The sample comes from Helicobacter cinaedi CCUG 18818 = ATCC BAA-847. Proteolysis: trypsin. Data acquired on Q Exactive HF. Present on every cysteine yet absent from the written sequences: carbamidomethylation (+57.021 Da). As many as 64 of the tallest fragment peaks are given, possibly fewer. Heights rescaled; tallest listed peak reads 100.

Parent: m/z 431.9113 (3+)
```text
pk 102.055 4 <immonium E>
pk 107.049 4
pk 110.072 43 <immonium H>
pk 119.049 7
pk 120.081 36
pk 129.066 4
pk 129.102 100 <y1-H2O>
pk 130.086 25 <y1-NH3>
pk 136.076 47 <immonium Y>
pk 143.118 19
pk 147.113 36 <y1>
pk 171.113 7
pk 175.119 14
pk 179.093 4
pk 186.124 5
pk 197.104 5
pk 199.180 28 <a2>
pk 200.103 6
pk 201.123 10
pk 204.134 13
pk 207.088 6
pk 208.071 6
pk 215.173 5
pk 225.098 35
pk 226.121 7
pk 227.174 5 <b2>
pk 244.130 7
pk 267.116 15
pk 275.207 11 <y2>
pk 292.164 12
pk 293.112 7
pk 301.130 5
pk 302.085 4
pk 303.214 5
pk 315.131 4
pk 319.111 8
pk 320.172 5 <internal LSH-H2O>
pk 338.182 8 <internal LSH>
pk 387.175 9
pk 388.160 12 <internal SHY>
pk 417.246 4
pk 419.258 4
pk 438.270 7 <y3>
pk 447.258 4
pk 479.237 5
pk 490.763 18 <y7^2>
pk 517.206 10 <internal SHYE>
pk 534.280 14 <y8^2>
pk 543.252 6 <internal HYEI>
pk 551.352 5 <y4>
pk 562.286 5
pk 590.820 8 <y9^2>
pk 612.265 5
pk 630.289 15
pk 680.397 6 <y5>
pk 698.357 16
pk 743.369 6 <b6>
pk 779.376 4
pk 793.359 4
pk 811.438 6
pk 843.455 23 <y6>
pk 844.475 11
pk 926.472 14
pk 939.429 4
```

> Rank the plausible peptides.
LLSHYEIYKK, 0.99
Probably mixed in: AVAQDIGSHIER/3 at m/z 432.56, with b2 171.11, y1 175.12, y3 417.25, y6 698.36, y7 811.44, y8 926.47